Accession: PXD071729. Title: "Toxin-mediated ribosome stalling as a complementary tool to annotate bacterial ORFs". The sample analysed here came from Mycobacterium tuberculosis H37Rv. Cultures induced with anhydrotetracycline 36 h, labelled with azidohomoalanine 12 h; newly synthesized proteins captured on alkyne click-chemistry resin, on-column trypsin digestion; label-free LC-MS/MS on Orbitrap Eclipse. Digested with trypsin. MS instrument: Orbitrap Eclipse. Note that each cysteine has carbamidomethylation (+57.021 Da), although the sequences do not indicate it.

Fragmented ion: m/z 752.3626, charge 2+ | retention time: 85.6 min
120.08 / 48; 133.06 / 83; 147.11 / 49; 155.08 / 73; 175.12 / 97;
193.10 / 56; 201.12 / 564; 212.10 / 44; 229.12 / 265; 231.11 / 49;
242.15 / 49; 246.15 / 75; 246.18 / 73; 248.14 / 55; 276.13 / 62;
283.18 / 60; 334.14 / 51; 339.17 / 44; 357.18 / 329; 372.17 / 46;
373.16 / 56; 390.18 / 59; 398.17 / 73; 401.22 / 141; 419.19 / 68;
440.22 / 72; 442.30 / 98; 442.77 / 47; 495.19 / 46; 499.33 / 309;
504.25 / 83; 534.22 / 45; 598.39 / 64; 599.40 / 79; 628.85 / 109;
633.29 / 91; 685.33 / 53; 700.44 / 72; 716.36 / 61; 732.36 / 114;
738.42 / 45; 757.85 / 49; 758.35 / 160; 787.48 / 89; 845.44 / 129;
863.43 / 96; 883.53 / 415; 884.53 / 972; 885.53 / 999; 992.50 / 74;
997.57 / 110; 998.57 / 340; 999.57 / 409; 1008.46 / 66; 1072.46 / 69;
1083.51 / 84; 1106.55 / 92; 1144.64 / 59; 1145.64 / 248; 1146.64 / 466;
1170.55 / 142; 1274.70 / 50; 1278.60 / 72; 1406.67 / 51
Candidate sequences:
1. PGAGDNFLVVDEDR: good
Modified residues: none
Theoretical neutral mass: 1502.7001 Da
Precursor error: +7.0 ppm
Intensity explained: 12%
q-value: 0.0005
Precursor neutral mass: 1502.711 Da
Peak labels:
120.08 / 48 = Imm-F; 133.06 / 83 = ?; 147.11 / 49 = ?; 155.08 / 73 = b2; 175.12 / 97 = y1;
193.10 / 56 = ?; 201.12 / 564 = ?; 212.10 / 44 = ?; 229.12 / 265 = ?; 231.11 / 49 = ?;
242.15 / 49 = ?; 246.15 / 75 = ?; 246.18 / 73 = ?; 248.14 / 55 = ?; 276.13 / 62 = ?;
283.18 / 60 = ?; 334.14 / 51 = ?; 339.17 / 44 = ?; 357.18 / 329 = ?; 372.17 / 46 = ?;
373.16 / 56 = ?; 390.18 / 59 = ?; 398.17 / 73 = b5; 401.22 / 141 = ?; 419.19 / 68 = y3;
440.22 / 72 = ?; 442.30 / 98 = ?; 442.77 / 47 = ?; 495.19 / 46 = b6-NH3; 499.33 / 309 = ?;
504.25 / 83 = ?; 534.22 / 45 = y4; 598.39 / 64 = ?; 599.40 / 79 = ?; 628.85 / 109 = ?;
633.29 / 91 = y5; 685.33 / 53 = ?; 700.44 / 72 = ?; 716.36 / 61 = ?; 732.36 / 114 = y6;
738.42 / 45 = ?; 757.85 / 49 = ?; 758.35 / 160 = ?; 787.48 / 89 = ?; 845.44 / 129 = y7;
863.43 / 96 = ?; 883.53 / 415 = ?; 884.53 / 972 = ?; 885.53 / 999 = ?; 992.50 / 74 = y8;
997.57 / 110 = ?; 998.57 / 340 = ?; 999.57 / 409 = ?; 1008.46 / 66 = ?; 1072.46 / 69 = ?;
1083.51 / 84 = ?; 1106.55 / 92 = y9; 1144.64 / 59 = ?; 1145.64 / 248 = ?; 1146.64 / 466 = ?;
1170.55 / 142 = ?; 1274.70 / 50 = ?; 1278.60 / 72 = y11; 1406.67 / 51 = y13